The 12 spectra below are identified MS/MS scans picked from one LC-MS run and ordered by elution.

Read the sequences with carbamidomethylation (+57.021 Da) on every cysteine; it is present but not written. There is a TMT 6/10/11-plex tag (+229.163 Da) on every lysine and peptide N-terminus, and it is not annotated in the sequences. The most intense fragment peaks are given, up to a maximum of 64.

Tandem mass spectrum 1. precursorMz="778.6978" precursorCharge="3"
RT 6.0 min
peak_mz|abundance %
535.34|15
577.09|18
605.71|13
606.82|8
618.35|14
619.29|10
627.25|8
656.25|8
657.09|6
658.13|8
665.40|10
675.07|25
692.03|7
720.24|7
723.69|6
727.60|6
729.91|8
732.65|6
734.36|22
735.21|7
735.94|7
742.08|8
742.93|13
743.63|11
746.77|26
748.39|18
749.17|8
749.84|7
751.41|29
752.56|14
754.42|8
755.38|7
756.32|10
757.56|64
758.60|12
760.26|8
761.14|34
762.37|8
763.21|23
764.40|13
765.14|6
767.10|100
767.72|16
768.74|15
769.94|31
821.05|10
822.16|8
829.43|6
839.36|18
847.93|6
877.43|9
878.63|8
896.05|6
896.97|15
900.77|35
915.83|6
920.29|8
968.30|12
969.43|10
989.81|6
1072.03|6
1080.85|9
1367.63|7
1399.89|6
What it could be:
* AFVDSGAQM[Oxidation]TIM[Oxidation]SQACAER: 0.90
Intensity explained: 30%
Backbone bonds with an ion: 10 of 18
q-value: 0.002
Fragment assignments: y(4) at 535.34 | b(9)++ at 577.09 | b(10)-H2O++ at 618.35 | b(10)++ at 627.25 | y(11)++ at 665.40 | b(11)-H2O++ at 675.07 | y(6) at 734.36 | y(6) iso1 at 735.21 | b(12)-H2O++ at 748.39 | b(12)++ at 757.56 | y(13)++ at 765.14 | b(7) at 877.43 | b(15)++ at 900.77 | y(8) at 968.30 | b(18)++ at 1080.85

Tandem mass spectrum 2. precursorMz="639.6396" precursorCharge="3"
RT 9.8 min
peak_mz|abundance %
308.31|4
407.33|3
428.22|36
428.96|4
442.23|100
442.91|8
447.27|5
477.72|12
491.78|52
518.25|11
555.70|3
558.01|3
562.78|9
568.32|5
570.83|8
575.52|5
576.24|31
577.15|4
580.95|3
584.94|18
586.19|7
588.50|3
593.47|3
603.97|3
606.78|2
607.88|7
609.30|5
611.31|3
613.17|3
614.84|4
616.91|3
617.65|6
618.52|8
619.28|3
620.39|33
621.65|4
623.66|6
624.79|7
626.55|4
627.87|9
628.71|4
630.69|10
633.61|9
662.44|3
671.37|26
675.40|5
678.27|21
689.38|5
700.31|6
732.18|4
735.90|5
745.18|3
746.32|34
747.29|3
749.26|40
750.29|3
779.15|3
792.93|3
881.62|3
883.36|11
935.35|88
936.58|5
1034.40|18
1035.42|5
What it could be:
* ACDLGHVWACANASR: 0.99
Intensity explained: 70%
Backbone bonds with an ion: 10 of 14
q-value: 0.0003
Protein match: Cytochrome c oxidase assembly factor 7 (Coa7, Q921H9)
Fragment assignments: b(6)++ at 442.23 | y(4) at 447.27 | b(7)++ at 491.78 | y(5) at 518.25 | b(3) at 576.24 | b(3) iso1 at 577.15 | b(8)++ at 584.94 | y(11)++ at 614.84 | b(9)++ at 620.39 | precursor-H2O+++ at 633.61 | y(12)++ or b(4)-H2O at 671.37 | y(6) at 678.27 | b(4) at 689.38 | b(10)++ at 700.31 | b(11)++ at 735.90 | b(5) at 746.32 | b(5) iso1 at 747.29 | y(7) at 749.26 | y(7) iso1 at 750.29 | b(12)++ at 792.93 | b(6) at 883.36 | y(8) at 935.35 | y(9) at 1034.40 | y(9) iso1 at 1035.42

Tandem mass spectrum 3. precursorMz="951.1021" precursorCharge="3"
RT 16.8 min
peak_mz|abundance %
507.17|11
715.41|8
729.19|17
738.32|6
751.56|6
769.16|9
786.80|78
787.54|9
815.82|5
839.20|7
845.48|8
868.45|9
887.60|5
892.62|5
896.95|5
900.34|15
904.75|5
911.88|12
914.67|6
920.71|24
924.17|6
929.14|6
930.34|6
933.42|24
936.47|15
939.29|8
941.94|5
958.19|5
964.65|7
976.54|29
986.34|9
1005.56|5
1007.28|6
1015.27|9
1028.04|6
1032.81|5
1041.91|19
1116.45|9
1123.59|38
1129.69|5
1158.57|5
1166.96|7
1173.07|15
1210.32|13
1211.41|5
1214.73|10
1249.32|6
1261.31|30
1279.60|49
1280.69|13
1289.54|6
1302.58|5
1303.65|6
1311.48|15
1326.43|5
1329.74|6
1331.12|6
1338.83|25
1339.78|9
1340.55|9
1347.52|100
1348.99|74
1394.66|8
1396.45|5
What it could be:
* TTSCCFGGKDYSEMYVTCAR: 0.99
Intensity explained: 47%
Backbone bonds with an ion: 14 of 19
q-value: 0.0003
Protein match: Regucalcin (Rgn, Q64374)
Fragment assignments: y(4) at 507.17 | b(9)++ at 729.19 | b(10)++ at 786.80 | b(5) at 839.20 | b(11)++ at 868.45 | y(7) at 900.34 | b(12)++ at 911.88 | y(14)++ at 933.42 | b(13)++ at 976.54 | b(6) at 986.34 | b(14)++ at 1041.91 | y(9) at 1116.45 | b(15)++ at 1123.59 | y(17)++ at 1166.96 | b(16)++ at 1173.07 | y(18)++ at 1210.32 | b(17)-H2O++ at 1214.73 | y(19)++ at 1261.31 | y(10) at 1279.60 | y(10) iso1 at 1280.69 | b(18)++ at 1303.65 | y(11) at 1394.66

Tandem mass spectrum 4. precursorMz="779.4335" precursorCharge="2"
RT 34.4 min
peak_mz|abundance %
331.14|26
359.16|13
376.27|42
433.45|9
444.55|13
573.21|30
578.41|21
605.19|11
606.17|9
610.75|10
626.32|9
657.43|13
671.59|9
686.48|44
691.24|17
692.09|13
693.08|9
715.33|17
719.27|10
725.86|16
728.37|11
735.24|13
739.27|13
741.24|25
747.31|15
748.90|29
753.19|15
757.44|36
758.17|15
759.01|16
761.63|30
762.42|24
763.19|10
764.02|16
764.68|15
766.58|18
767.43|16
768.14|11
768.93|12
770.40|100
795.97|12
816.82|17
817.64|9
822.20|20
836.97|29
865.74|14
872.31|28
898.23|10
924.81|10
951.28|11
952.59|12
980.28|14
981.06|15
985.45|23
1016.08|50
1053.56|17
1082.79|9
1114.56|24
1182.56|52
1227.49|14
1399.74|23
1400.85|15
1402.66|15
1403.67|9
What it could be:
* TIELMYSDK: 0.99
Intensity explained: 36%
Backbone bonds with an ion: 7 of 8
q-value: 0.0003
Protein match: Ubiquitin carboxyl-terminal hydrolase 25 (Usp25, P57080)
Fragment assignments: b(1) at 331.14 | y(1)-NH3 at 359.16 | y(1) at 376.27 | b(3) at 573.21 | y(3) at 578.41 | b(4) at 686.48 | y(4) at 741.24 | precursor-H2O++ at 770.40 | y(5) at 872.31 | y(6) at 985.45 | y(7) at 1114.56 | b(8) at 1182.56 | y(8) at 1227.49

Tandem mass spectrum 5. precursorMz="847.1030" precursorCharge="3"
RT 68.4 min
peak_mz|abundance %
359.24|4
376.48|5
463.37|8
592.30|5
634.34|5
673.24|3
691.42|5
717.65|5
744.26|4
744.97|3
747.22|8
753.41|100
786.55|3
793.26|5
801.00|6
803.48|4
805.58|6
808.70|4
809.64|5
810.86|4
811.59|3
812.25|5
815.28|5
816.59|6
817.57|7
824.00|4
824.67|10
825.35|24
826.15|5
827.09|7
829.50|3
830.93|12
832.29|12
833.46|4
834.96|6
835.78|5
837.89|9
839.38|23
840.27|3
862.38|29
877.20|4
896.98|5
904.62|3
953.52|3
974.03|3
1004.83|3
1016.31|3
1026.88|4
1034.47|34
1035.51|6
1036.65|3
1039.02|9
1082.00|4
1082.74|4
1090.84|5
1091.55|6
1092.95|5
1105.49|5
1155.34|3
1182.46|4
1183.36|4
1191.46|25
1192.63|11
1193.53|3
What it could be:
* EQFLDGDAWTNRWVESK: 0.99
Intensity explained: 47%
Backbone bonds with an ion: 9 of 16
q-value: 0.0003
Protein match: Calreticulin (Calr, P14211)
Fragment assignments: y(2) at 463.37 | y(3) at 592.30 | b(3) at 634.34 | y(4) at 691.42 | y(10)++ at 753.41 | b(12)++ at 832.29 | y(12)++ at 839.38 | b(5) at 862.38 | y(13)++ at 896.98 | y(14)++ at 953.52 | b(7) at 1034.47 | b(7) iso1 at 1035.51 | b(15)++ at 1039.02 | b(8) at 1105.49

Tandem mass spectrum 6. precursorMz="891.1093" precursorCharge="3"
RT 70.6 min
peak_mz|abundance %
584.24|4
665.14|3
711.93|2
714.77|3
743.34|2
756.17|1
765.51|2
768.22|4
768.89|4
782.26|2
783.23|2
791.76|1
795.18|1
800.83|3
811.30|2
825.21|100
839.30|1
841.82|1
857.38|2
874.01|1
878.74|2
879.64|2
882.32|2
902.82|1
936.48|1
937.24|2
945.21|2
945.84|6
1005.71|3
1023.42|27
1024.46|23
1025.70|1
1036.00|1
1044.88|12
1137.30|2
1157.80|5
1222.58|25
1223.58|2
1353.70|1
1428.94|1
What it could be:
* MLSHDPDPNGELLPGSPTPEEPI: 0.90
Intensity explained: 70%
Backbone bonds with an ion: 6 of 22
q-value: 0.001
Fragment assignments: y(5) at 584.24 | b(12)++ at 768.22 | b(13)++ at 825.21 | a(6) at 882.32 | b(16)++ at 945.84 | y(10) at 1023.42 | b(18)++ at 1044.88 | b(20)++ at 1157.80 | b(21)++ at 1222.58

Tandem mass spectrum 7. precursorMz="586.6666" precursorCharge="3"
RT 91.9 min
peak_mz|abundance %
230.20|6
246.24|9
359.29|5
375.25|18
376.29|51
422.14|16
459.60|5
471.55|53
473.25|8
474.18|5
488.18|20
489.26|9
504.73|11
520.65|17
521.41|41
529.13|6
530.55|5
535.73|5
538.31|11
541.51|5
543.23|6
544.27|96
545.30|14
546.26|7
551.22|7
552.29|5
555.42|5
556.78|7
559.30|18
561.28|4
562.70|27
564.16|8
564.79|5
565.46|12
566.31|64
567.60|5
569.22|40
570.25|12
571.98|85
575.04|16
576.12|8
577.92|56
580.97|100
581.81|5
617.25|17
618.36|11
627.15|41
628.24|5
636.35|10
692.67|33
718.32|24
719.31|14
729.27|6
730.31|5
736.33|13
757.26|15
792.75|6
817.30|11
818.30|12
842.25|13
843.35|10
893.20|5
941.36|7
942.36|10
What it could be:
* QELELVVTELEAR: 0.99
Intensity explained: 29%
Backbone bonds with an ion: 7 of 12
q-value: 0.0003
Protein match: Myosin-14 (Myh14, Q6URW6)
Fragment assignments: y(2) at 246.24 | y(3) at 375.25 | b(6)++ at 471.55 | y(4) at 488.18 | b(7)++ at 520.65 | precursor-H2O+++ at 580.97 | y(5) at 617.25 | y(11)++ or b(9)++ at 636.35 | b(10)++ at 692.67 | y(6) at 718.32 | y(6) iso1 at 719.31 | b(4) at 729.27 | y(7) at 817.30 | b(6) at 941.36

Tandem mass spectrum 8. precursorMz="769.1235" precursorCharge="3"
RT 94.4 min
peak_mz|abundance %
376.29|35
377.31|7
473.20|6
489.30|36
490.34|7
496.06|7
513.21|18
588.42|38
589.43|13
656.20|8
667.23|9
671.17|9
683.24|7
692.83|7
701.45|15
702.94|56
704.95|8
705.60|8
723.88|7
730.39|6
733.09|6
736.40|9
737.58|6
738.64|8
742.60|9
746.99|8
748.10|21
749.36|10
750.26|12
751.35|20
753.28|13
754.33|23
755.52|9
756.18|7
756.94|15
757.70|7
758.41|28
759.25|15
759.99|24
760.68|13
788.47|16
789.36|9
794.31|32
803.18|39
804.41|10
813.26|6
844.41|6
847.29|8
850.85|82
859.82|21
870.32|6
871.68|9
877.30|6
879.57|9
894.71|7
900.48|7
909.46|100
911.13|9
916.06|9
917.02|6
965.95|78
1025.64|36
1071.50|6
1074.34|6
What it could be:
* LHLNEEPVQDLSIVLK: 0.90
Intensity explained: 44%
Backbone bonds with an ion: 7 of 15
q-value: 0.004
Protein match: Pseudouridylate synthase RPUSD2 (Rpusd2, Q149F1)
Fragment assignments: y(1) at 376.29 | y(1) iso1 at 377.31 | y(2) at 489.30 | y(2) iso1 at 490.34 | y(3) at 588.42 | y(3) iso1 at 589.43 | y(10)++ at 671.17 | y(4) at 701.45 | b(10)++ at 702.94 | y(5) at 788.47 | y(5) iso1 at 789.36 | b(12)++ at 803.18 | b(13)++ at 859.82 | b(14)++ at 909.46 | b(15)++ at 965.95

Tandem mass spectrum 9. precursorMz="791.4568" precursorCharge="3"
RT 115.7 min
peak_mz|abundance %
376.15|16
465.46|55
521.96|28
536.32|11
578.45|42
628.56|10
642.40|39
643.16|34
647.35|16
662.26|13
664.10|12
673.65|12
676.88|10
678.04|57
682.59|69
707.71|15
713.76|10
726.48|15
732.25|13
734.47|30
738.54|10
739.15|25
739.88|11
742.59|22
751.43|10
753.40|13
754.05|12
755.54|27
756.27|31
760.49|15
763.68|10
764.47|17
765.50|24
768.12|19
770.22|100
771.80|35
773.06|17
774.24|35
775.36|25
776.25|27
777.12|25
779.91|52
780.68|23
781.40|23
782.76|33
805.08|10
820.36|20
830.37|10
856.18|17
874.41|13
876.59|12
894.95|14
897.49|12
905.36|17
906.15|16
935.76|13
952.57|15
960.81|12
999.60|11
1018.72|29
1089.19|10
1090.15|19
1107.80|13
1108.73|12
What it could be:
* KLGGDLLQALNEITESGR: 0.90
Intensity explained: 32%
Backbone bonds with an ion: 8 of 17
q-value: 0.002
Protein match: Integrin beta-2 (Itgb2, P11835)
Fragment assignments: b(5)++ at 465.46 | b(6)++ at 521.96 | b(7)++ at 578.45 | b(8)++ at 642.40 | y(6) at 662.26 | b(9)++ at 678.04 | b(2)-H2O at 682.59 | b(10)++ at 734.47 | y(14)++ at 779.91 | b(11)-H2O++ at 782.76 | b(12)++ at 856.18 | y(8) at 905.36

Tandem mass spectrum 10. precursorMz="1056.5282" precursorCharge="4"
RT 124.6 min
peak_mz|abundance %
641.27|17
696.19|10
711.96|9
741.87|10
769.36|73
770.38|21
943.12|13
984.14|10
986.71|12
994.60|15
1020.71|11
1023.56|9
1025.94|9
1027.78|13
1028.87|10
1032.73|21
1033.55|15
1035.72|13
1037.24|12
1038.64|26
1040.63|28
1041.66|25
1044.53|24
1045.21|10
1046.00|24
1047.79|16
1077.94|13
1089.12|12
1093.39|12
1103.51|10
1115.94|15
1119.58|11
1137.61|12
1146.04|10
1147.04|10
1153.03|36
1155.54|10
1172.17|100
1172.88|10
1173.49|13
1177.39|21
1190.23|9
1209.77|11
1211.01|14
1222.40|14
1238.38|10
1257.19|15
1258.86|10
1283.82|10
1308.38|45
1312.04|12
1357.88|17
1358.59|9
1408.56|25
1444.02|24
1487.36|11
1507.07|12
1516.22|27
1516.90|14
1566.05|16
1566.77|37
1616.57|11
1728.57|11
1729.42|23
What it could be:
* ENPAQPGAVTGSATVTAFWHSLLGCCQLTSRPGIHLC: 0.90
Intensity explained: 23%
Backbone bonds with an ion: 10 of 36
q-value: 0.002
Protein match: Aspartate dehydrogenase domain-containing protein (Aspdh, Q9DCQ2)
Fragment assignments: b(4) at 641.27 | y(6) at 696.19 | b(5) at 769.36 | b(5) iso1 at 770.38 | y(16)++ at 943.12 | y(17)++ at 986.71 | b(8) at 994.60 | y(9)-NH3 at 1023.56 | y(9) at 1040.63 | y(28)+++ at 1044.53 | y(21)++ at 1257.19 | b(24)++ at 1312.04 | y(28)++ at 1566.05

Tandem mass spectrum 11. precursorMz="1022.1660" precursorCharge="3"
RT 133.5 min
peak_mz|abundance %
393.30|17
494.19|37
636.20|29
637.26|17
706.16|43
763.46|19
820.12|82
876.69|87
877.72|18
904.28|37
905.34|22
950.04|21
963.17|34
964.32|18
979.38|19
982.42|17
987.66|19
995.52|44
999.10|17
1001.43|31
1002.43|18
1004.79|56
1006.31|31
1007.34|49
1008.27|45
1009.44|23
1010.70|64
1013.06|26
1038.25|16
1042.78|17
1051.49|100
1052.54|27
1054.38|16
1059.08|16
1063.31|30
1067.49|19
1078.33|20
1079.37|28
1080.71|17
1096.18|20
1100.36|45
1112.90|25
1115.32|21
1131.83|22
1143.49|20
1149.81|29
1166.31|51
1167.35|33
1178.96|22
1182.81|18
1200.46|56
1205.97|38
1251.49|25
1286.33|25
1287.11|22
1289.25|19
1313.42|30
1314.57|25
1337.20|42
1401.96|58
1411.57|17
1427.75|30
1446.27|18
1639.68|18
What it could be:
* EALM[Oxidation]DVM[Oxidation]PYVDILFGNETEAATFAR: 0.90
Intensity explained: 43%
Backbone bonds with an ion: 11 of 24
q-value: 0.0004
Protein match: Adenosine kinase (Adk, P55264)
Fragment assignments: y(3) at 393.30 | y(4) at 494.19 | y(6) at 636.20 | b(11)++ at 763.46 | b(12)++ at 820.12 | b(13)++ at 876.69 | b(6) at 904.28 | b(6) iso1 at 905.34 | b(14)++ or y(17)-H2O++ at 950.04 | y(9) at 995.52 | y(18)++ at 1007.34 | b(7) at 1051.49 | b(7) iso1 at 1052.54 | y(19)++ at 1080.71 | b(17)++ at 1100.36 | y(11) at 1166.31 | y(11) iso1 at 1167.35 | y(21)-H2O++ at 1178.96 | b(19)-H2O++ at 1205.97 | b(21)++ at 1286.33 | y(12) at 1313.42 | y(12) iso1 at 1314.57

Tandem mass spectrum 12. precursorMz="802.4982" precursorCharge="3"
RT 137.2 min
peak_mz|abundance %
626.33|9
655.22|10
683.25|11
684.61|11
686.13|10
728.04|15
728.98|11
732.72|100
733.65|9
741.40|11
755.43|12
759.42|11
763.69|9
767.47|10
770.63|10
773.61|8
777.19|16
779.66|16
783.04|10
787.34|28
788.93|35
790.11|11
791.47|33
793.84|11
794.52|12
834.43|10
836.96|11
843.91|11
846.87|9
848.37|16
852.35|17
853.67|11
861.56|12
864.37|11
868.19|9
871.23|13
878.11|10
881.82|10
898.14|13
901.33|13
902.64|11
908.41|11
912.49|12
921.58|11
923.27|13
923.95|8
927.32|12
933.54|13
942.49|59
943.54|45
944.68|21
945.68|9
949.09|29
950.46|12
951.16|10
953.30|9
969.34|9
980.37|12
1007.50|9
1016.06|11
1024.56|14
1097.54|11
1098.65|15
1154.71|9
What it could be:
* LLVELNSVGPLVPGDLIAK: 0.90
Intensity explained: 25%
Backbone bonds with an ion: 3 of 18
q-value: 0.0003
Protein match: Paladin (Pald1, P70261)
Fragment assignments: b(10)++ or y(10)++ at 626.33 | b(12)++ at 732.72 | y(15)++ at 861.56 | y(7) at 942.49 | y(7) iso1 at 943.54 | b(8) at 1097.54 | y(9) or b(9) at 1154.71

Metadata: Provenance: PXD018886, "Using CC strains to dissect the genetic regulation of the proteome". This sample is of Mus musculus origin. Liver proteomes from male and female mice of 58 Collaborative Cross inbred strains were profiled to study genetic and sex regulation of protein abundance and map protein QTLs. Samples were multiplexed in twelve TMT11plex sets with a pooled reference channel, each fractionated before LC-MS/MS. Liver lysed in urea/EPPS, reduced, alkylated, Lys-C/trypsin digested, TMT11plex labelled with pooled reference channel, basic pH reversed-phase fractionation (12 of 24 fractions), nanoLC on Accucore C18, Orbitrap Fusion Lumos SPS-MS3. The sample was digested using trypsin. Measured on Orbitrap Fusion Lumos (CID). MS2 resolution: low (0.5 m/z tolerance).